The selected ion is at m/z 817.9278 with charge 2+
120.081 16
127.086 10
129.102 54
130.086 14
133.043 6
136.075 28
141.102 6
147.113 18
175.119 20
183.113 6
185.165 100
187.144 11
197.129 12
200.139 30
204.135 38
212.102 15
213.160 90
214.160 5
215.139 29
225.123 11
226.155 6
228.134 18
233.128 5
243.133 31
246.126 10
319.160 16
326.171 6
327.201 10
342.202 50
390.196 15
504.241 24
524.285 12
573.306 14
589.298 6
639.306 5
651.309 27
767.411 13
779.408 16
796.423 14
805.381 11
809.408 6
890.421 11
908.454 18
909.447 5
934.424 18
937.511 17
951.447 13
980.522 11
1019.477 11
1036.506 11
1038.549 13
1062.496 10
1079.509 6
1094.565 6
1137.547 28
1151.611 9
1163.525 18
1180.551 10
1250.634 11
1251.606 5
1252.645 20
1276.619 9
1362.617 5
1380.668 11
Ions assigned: 147.113 is y1; 204.135 is y2; 319.160 is y3; 390.196 is y4; 504.241 is y5; 651.309 is y6; 951.447 is y8; 1079.509 is y9; 1180.551 is y10; 213.160 is b2; 342.202 is b3; 129.102 is y1-H2O; 130.086 is y1-NH3; 805.381 is y7-NH3; 934.424 is y8-NH3; 1062.496 is y9-NH3; 1163.525 is y10-NH3; 1276.619 is y11-NH3; 185.165 is a2; 809.408 is precursor-NH3^2; 187.144 is LT-CO internal; 197.129 is LT-H2O internal; 215.139 is LT internal; 225.123 is LE-H2O internal; 243.133 is LE internal; 120.081 is Imm-F; 214.160 is b2 iso1
Likeliest peptide: VLELTQEK(+43.01)FNADGK
Confidence in the match: low, 40%
Precursor neutral mass: 1633.841 Da

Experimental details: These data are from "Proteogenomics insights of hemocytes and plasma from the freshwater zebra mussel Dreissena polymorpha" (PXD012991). organism=Dreissena polymorpha. The sample was digested using trypsin. What were the spectra measured on? Q Exactive.